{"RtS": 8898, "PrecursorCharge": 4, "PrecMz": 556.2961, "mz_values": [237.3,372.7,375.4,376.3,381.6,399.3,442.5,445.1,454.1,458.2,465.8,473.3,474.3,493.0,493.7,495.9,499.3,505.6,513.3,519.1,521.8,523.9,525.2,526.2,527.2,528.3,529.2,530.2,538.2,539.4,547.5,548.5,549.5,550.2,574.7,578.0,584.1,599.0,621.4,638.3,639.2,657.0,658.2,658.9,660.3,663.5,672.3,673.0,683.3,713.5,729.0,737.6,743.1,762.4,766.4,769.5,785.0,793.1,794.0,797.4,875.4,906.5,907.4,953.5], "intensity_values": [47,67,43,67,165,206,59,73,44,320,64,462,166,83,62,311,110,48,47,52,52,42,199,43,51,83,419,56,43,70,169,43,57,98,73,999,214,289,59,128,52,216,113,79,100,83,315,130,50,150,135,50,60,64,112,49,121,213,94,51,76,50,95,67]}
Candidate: (tmt)-MGLEHIDNGFLQLNHVR
ID confidence: 0.99
Mods: a TMT 6/10/11-plex tag on the N-terminus; Elemental formula: C95[13C]4H157N28[15N]O27S; Theoretical neutral mass: 2221.1629 Da; Share of listed intensity explained: 29%; Cleavages seen: 9 of 16; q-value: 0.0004; Taxon: Rattus norvegicus; Observed mass: 2221.155 Da; Residues the ladder does not order: M1-E4, D7-G9, H15-R17
Peak labels:
mz,ion
399.3,b5²⁺
525.2,y4
526.2,y4 iso1
599.0,b9²⁺
638.3,y5
639.2,y5 iso1
657.0,y11²⁺
660.3,b4
663.5,b10-H2O²⁺
672.3,b10²⁺
713.5,y12²⁺
729.0,b11²⁺
766.4,y6
793.1,b12²⁺
797.4,b5
906.5,b14²⁺

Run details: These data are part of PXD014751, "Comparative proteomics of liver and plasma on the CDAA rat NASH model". Taxon: Rattus norvegicus. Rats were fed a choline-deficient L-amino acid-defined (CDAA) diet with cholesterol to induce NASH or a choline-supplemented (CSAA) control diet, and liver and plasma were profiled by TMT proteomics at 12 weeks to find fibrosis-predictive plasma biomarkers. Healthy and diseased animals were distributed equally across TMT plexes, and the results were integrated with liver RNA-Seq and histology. Conditions of this sample: strain: Han Wistar (RjHan:WI); time: 12 weeks on diet; diet: CDAA and CSAA animals mixed in one TMT plex. Digestion: trypsin. Instrument: Orbitrap Fusion Lumos (fragmentation by CID). The fragment scans are low resolution (about ±0.5 m/z).